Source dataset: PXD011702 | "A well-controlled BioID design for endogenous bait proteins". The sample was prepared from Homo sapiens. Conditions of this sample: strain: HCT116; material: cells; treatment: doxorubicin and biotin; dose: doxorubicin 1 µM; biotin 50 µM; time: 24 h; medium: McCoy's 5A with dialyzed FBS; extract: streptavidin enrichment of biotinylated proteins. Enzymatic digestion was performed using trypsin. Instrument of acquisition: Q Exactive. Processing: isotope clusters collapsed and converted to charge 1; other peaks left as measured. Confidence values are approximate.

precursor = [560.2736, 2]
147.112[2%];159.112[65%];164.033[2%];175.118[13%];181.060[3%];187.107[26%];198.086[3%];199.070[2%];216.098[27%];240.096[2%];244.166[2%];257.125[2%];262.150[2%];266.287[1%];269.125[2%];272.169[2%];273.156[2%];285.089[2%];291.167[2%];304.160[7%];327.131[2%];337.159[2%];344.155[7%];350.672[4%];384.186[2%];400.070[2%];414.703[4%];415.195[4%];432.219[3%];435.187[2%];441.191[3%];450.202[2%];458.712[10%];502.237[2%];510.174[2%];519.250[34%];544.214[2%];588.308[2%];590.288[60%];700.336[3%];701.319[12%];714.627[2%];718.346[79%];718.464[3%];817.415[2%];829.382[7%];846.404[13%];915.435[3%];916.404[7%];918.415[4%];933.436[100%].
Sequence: SVSQQASQER [0.99]
Modifications: none
Calculated mass: 1118.5316 Da
Mass error: +0.9 ppm
Protein: Phosphatidylinositide phosphatase SAC2 (INPP5F, Q9Y2H2)
Protein positions: 979-988
Organism: Homo sapiens
Order not shown by the fragments: S1-V2
Identified fragments: a(2)+ = 159.112, y(1)+ = 175.118, b(2)+ = 187.107, int SQ-H2O = 198.086, int SQ = 216.098, int QQ = 257.125, y(2)+ = 304.160, int SQQ = 344.155, y(6)-H2O++ = 350.672, b(4)-H2O+ = 384.186, y(7)-H2O++ = 414.703, y(3)-NH3+ = 415.195, y(3)+ = 432.219, y(8)-NH3++ = 458.712, y(4)+ = 519.250, y(5)+ = 590.288, y(6)-H2O+ = 700.336, y(6)-NH3+ = 701.319, y(6)+ = 718.346, y(7)-NH3+ = 829.382, y(7)+ = 846.404, y(8)-NH3+ = 916.404, y(8)+ = 933.436